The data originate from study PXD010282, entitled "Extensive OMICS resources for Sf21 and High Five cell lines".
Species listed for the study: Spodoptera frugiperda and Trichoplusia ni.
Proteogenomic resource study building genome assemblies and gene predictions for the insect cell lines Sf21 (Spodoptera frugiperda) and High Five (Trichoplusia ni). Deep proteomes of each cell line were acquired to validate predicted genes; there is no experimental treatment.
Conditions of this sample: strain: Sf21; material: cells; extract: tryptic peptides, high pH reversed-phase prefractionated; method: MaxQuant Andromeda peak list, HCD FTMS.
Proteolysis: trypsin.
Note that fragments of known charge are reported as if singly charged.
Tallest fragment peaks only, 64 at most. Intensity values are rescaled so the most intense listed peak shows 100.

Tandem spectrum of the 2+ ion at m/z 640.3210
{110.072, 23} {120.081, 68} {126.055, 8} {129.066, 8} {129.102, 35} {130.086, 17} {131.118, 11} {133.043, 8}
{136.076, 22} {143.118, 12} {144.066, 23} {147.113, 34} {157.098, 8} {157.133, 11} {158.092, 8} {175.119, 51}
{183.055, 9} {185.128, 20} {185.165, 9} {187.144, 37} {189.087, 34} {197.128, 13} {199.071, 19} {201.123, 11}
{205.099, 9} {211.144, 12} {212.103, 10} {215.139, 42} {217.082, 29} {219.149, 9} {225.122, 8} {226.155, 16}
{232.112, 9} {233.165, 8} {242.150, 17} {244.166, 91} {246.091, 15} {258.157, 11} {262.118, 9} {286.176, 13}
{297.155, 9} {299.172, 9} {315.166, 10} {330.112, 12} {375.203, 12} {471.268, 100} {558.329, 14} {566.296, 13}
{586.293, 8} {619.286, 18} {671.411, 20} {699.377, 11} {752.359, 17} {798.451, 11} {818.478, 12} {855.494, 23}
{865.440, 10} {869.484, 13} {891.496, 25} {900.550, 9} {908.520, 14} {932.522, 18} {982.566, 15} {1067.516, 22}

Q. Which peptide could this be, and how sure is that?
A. {"DTMNFLNSLPK": 0.99}

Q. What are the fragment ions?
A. 147.113 = y1, 244.166 = y2, 558.329 = y5, 671.411 = y6, 818.478 = y7, 932.522 = y8, 217.082 = b2, 129.102 = y1-18, 130.086 = y1-17, 226.155 = y2-18, 199.071 = b2-18, 330.112 = b3-18, 189.087 = a2, 297.155 = internal LNS-18, 315.166 = internal LNS, 375.203 = internal NFL, 120.081 = immonium F

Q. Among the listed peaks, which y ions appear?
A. y1, y2, y5, y6, y7 and y8.